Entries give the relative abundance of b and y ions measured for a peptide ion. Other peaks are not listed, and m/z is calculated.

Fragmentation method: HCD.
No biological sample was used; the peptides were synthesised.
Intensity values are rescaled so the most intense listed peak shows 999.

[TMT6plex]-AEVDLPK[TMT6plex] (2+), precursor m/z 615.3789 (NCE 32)
301.2073 180 b1
376.2757 140 y1
430.2499 290 b2
473.3285 599 y2
529.3184 140 b3
586.4125 689 y3
644.3453 999 b4
701.4395 160 y4
757.4293 350 b5
800.5079 140 y5
854.4821 20 b6
929.5505 100 y6

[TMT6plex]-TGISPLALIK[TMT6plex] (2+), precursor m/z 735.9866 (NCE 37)
331.2179 300 b1
376.2757 999 y1
388.2393 539 b2
442.3125 30 y6^2+
489.3598 529 y2
501.3234 809 b3
588.3555 869 b4
602.4438 420 y3
673.4810 390 y4
685.4082 40 b5
786.5651 90 y5
798.4922 370 b6
869.5294 639 b7
883.6178 769 y6
970.6498 559 y7
982.6135 529 b8
1083.7339 60 y8
1095.6975 260 b9
1140.7554 210 y9

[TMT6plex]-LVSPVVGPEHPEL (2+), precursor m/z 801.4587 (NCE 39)
132.1019 10 y1
261.1445 100 y2
343.2543 779 b1
358.1973 889 y3
442.3227 739 b2
495.2562 160 y4
529.3547 899 b3
622.8636 290 b10^2+
626.4075 40 b4
671.3900 50 b11^2+
721.3515 70 y6
725.4759 999 b5
735.9113 100 b12^2+
778.3730 110 y7
824.5443 799 b6
877.4414 40 y8
881.5658 569 b7
978.6185 10 b8
1073.5626 50 y10
1107.6611 569 b9
1160.5946 40 y11
1244.7201 90 b10
1259.6631 30 y12

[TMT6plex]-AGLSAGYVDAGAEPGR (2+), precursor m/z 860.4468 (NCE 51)
175.1190 959 y1
232.1404 80 y2
301.2073 669 b1
329.1932 999 y3
358.2288 909 b2
458.2358 30 y4
471.3128 430 b3
529.2729 30 y5
558.3448 470 b4
586.2944 20 y6
629.3820 250 b5
657.3315 230 y7
686.4034 679 b6
849.4668 150 b7
1063.5621 50 b9

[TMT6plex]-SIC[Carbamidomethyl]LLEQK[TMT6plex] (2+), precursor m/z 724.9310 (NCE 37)
317.2022 969 b1
376.2757 769 y1
430.2863 579 b2
504.3343 879 y2
590.3170 979 b3
633.3769 849 y3
703.4010 999 b4
746.4610 669 y4
816.4851 799 b5
859.5450 400 y5
945.5276 769 b6
1019.5757 629 y6
1073.5863 340 b7
1132.6598 320 y7

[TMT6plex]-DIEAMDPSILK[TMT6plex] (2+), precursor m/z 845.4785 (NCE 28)
345.1971 120 b1
376.2757 180 y1
458.2812 90 b2
489.3598 110 y2
587.3238 140 b3
602.4438 20 y3
658.3609 100 b4
689.4759 20 y4
786.5287 999 y5
789.4014 100 b5
901.5556 80 y6
904.4283 909 b6
1032.5961 50 y7
1088.5132 20 b8
1103.6332 70 y8
1201.5972 30 b9
1232.6758 40 y9
1314.6813 40 b10
1345.7599 30 y10

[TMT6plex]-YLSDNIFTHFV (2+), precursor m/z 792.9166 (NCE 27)
265.1547 60 y2
402.2136 410 y3
503.2613 140 y4
650.3297 60 y5
660.8429 819 b9^2+
708.3766 150 b4
734.3771 999 b10^2+
822.4195 130 b5
877.4567 60 y7
935.5035 190 b6
1082.5720 280 b7
1183.6196 500 b8

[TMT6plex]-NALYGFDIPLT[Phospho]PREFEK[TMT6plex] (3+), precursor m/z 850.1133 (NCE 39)
344.2131 210 b1
376.2757 260 y1
415.2502 290 b2
505.3183 40 y2
517.7952 999 y6^2+
528.3343 310 b3
652.3867 70 y3
691.3976 170 b4
748.4191 110 b5
781.4293 80 y4
895.4875 30 b6
1010.5145 500 b7
1034.5833 60 y6
1123.5985 130 b8

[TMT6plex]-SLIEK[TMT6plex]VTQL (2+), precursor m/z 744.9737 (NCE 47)
132.1019 20 y1
260.1605 20 y2
317.2022 949 b1
430.2863 999 b2
515.3391 190 b5^2+
543.3704 539 b3
564.8733 60 b6^2+
615.3971 30 b7^2+
672.4130 509 b4
679.4264 10 b8^2+
817.5345 60 y5
946.5771 50 y6
1029.6709 20 b5
1059.6611 20 y7
1172.7452 20 y8

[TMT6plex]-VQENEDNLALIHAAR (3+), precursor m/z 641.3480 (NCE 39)
175.1190 350 y1
227.6297 370 y4^2+
246.1561 130 y2
284.1717 130 y5^2+
317.1932 360 y3
329.2386 470 b1
340.7137 50 y6^2+
376.2323 70 y7^2+
454.2521 769 y4
457.2972 639 b2
567.3362 689 y5
586.3398 470 b3
680.4202 789 y6
700.3827 420 b4
751.4573 999 y7
829.4253 230 b5
864.5414 160 y8
944.4523 559 b6
978.5844 130 y9
1058.4952 659 b7
1093.6113 70 y10
1171.5792 70 b8
1242.6163 80 b9
1355.7004 30 b10

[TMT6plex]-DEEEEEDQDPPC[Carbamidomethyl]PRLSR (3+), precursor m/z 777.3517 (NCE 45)
175.1190 280 y1
262.1510 60 y2
314.6981 90 y5^2+
345.1971 340 b1
375.2350 80 y3
394.7134 80 y6^2+
443.2398 609 y7^2+
474.2397 310 b2
491.7662 999 y8^2+
603.2823 380 b3
628.3889 70 y5
732.3250 370 b4
788.4196 40 y6
861.3676 260 b5
885.4724 140 y7
982.5251 50 y8
990.4101 100 b6
1105.4370 210 b7
1233.4956 30 b8
1348.5226 60 b9

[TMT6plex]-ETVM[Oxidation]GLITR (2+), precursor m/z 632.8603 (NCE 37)
175.1190 999 y1
276.1666 144 y2
359.2128 608 b1
389.2507 41 y3
460.2605 433 b2
502.3347 41 y4
559.3289 577 b3
706.3643 93 b4
763.3857 330 b5
876.4698 268 b6
906.5077 51 y8
989.5539 51 b7
1090.6016 51 b8

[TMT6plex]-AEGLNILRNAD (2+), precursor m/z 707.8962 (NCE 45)
134.0448 30 y1
205.0819 30 y2
301.2073 250 b1
319.1248 20 y3
430.2499 230 b2
475.2259 70 y4
487.2714 430 b3
548.8375 70 b8^2+
588.3100 60 y5
600.3555 380 b4
605.8589 30 b9^2+
701.3940 30 y6
714.3984 999 b5
815.4370 40 y7
827.4824 220 b6
928.5211 10 y8
940.5665 60 b7
985.5425 110 y9
1114.5851 20 y10

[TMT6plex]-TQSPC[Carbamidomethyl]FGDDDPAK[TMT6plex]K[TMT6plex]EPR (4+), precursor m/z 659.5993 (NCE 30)
175.1190 50 y1
272.1717 430 y2
331.2179 30 b1
428.6115 999 y7^3+
459.2765 130 b2
466.9538 130 y8^3+
505.2961 110 y9^3+
546.3085 360 b3
562.6456 20 y11^3+
611.6684 50 y12^3+
642.4136 330 y7^2+
697.3629 60 y14^3+
699.9271 60 y8^2+
726.3735 20 y15^3+
745.7276 10 b14^3+
757.4406 60 y9^2+
788.7418 190 b15^3+
803.3919 130 b5
814.9540 40 y10^2+
821.0927 20 b16^3+
843.4648 190 y11^2+
916.9990 140 y12^2+
950.4603 10 b6
997.0143 50 y13^2+
1045.5406 40 y14^2+
1122.5087 50 b8
1237.5356 50 b9
1352.5626 210 b10